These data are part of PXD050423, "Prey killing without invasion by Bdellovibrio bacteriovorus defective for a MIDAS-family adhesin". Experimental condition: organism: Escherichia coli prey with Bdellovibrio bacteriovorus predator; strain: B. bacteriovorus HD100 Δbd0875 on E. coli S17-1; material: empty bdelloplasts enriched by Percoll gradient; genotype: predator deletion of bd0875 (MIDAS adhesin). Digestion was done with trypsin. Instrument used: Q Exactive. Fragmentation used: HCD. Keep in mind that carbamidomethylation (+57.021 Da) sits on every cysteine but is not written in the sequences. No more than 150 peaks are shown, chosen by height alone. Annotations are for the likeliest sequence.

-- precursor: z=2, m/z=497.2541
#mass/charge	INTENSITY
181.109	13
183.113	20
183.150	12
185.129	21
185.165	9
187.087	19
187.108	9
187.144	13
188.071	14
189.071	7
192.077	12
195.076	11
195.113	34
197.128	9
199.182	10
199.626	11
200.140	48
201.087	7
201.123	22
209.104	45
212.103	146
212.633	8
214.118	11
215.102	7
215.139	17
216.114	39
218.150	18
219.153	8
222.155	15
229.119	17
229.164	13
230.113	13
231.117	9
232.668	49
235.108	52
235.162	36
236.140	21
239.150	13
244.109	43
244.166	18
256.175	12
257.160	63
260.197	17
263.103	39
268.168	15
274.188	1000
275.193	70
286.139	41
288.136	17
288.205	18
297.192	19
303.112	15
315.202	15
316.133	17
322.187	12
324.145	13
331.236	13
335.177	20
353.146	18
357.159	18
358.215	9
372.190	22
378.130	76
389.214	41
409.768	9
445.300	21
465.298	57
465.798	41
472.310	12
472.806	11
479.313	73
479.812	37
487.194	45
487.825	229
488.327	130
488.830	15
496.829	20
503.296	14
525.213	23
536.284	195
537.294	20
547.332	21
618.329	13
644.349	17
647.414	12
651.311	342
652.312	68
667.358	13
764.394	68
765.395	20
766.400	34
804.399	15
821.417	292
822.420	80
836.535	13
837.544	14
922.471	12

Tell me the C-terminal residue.
Residue: arginine (R).

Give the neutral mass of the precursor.
With 1.00728 as the proton mass, (m/z − 1.00728) × 2 = 992.494 Da.

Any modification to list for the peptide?
No.

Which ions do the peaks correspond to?
274.188,y2
389.214,y3
536.284,y4
651.311,y5
764.394,y6
821.417,y7
922.471,y8
230.113,b3
256.175,y2-H2O
257.160,y2-NH3
372.190,y3-NH3
212.103,b3-H2O
187.108,DV-CO internal
201.123,ID-CO internal
215.102,DV internal
229.119,ID internal
235.108,DF-CO internal
263.103,DF internal
286.139,GID internal
378.130,DFD internal
275.193,y2 13C
652.312,y5 13C
765.395,y6 13C
822.420,y7 13C

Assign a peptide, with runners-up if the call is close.
ATGIDFDVR
Confidence in the match: firm
Could also be: -

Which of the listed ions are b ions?
b3.

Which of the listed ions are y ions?
y2, y3, y4, y5, y6, y7 and y8.

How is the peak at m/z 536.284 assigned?
The ion observed at m/z 536.284 is y4. It represents the last 4 residues (FDVR), charge 1+.

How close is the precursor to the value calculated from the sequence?
The expected m/z is 497.2536, making the error +0.9 ppm.